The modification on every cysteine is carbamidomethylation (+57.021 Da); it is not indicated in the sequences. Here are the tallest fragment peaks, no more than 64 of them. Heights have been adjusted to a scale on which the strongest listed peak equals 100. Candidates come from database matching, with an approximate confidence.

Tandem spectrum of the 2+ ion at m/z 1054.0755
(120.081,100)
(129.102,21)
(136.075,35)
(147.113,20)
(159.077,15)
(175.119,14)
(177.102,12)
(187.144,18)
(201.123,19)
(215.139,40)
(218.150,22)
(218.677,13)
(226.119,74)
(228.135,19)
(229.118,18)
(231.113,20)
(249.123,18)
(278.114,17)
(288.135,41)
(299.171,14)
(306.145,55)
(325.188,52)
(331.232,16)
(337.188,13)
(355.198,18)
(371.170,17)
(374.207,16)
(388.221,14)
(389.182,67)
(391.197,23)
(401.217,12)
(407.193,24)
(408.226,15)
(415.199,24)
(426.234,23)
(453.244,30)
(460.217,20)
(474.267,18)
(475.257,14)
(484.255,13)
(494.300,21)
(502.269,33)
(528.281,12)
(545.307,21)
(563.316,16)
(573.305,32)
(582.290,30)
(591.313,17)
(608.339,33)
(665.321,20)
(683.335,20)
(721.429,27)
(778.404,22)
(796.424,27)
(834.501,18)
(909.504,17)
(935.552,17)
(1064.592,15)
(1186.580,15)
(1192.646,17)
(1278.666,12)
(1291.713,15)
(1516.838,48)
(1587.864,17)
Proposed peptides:
1. TGFTLAPQVQETLINYLAK - very high
PTMs: none | Elemental formula: C97H155N23O29 | Mass error: +0.2 ppm | Matched intensity: 72% | Protein match: Glycosyl transferase (PMI3159, B4F0X1) | Organism: Proteus mirabilis | Observed mass: 2106.136 Da
Assigned peaks:
(120.081,100) Imm-F
(129.102,21) y1-H2O
(136.075,35) Imm-Y
(147.113,20) y1
(159.077,15) b2
(175.119,14) ?
(177.102,12) ?
(187.144,18) int. TL-CO
(201.123,19) y2-NH3
(215.139,40) int. TL
(218.150,22) y2
(218.677,13) ?
(226.119,74) int. PQ
(228.135,19) int. QV
(229.118,18) ?
(231.113,20) int. FT-H2O
(249.123,18) int. FT
(278.114,17) int. NY
(288.135,41) b3-H2O
(299.171,14) ?
(306.145,55) b3
(325.188,52) int. PQV
(331.232,16) y3
(337.188,13) ?
(355.198,18) ?
(371.170,17) ?
(374.207,16) ?
(388.221,14) ?
(389.182,67) b4-H2O
(391.197,23) int. INY
(401.217,12) ?
(407.193,24) b4
(408.226,15) ?
(415.199,24) ?
(426.234,23) ?
(453.244,30) int. PQVQ
(460.217,20) ?
(474.267,18) ?
(475.257,14) ?
(484.255,13) ?
(494.300,21) y4
(502.269,33) b5-H2O
(528.281,12) ?
(545.307,21) ?
(563.316,16) a6
(573.305,32) b6-H2O
(582.290,30) int. PQVQE
(591.313,17) b6
(608.339,33) y5
(665.321,20) ?
(683.335,20) int. PQVQET
(721.429,27) y6
(778.404,22) ?
(796.424,27) ?
(834.501,18) y7
(909.504,17) ?
(935.552,17) y8
(1064.592,15) y9
(1186.580,15) ?
(1192.646,17) y10
(1278.666,12) ?
(1291.713,15) y11
(1516.838,48) y13
(1587.864,17) y14

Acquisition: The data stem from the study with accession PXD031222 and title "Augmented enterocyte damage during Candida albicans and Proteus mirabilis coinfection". The study's record names Candida albicans and Proteus mirabilis HI4320. The digest was prepared with trypsin. The data come from Q Exactive HF.